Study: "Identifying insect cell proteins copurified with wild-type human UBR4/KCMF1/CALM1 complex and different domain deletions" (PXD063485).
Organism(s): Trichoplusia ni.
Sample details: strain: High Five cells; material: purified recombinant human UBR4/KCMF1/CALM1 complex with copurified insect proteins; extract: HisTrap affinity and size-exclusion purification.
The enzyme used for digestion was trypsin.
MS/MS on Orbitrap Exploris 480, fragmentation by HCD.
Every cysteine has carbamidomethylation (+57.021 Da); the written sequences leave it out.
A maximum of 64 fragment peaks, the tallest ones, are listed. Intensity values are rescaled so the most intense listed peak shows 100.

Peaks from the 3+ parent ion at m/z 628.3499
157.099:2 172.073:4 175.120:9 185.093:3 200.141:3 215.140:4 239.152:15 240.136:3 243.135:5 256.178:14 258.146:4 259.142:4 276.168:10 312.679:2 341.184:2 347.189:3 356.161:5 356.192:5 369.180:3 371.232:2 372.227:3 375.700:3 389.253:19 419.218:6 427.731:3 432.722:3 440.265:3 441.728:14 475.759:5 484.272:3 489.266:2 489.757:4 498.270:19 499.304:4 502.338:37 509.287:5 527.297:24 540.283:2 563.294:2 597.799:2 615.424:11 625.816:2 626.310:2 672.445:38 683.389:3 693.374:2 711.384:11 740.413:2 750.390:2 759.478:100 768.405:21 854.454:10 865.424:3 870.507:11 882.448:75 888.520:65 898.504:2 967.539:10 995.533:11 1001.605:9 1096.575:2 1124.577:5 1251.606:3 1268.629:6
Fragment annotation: 157.099 = int(PS-CO), 172.073 = int(GN), 175.120 = y1, 185.093 = int(PS), 215.140 = int(LT), 239.152 = b2-NH3, 240.136 = int(SGI-H2O), 243.135 = int(LE), 256.178 = b2, 258.146 = int(SGI), 259.142 = y2-NH3, 276.168 = y2, 312.679 = b6++, 347.189 = b7-H2O++, 356.161 = int(PSGN), 356.192 = b7++, 369.180 = int(PSSP), 371.232 = int(SGII), 372.227 = y3-NH3, 375.700 = b8-H2O++, 389.253 = y3, 432.722 = b9-H2O++, 440.265 = b4, 441.728 = b9++, 489.266 = b10-H2O++, 489.757 = b10-NH3++, 498.270 = b10++, 499.304 = a5, 502.338 = y4, 509.287 = b5-H2O, 527.297 = b5, 597.799 = b12-NH3++, 615.424 = y5, 625.816 = b13-H2O++, 626.310 = b13-NH3++, 672.445 = y6, 683.389 = a7, 693.374 = b7-H2O, 711.384 = b7, 740.413 = a8, 750.390 = b8-H2O, 759.478 = y7, 768.405 = b8, 854.454 = a9, 865.424 = b9-NH3, 870.507 = y8-H2O, 882.448 = b9, 888.520 = y8, 967.539 = a10, 995.533 = b10, 1001.605 = y9, 1096.575 = a11, 1124.577 = b11, 1251.606 = b13-NH3, 1268.629 = b13
Peptide call: VRPSSPSGNLESGIILTR
Match probability: 99%
Modifications: none
Elemental formula: C80H139N25O27
Monoisotopic mass: 1882.0272 Da
Precursor mass error: +0.3 ppm
Share of listed intensity explained: 96%
Protein: Ankyrin repeat domain-containing protein 17 isoform X1 (LOC113496677, A0A7E5VUF2)
Position in protein: 1102-1119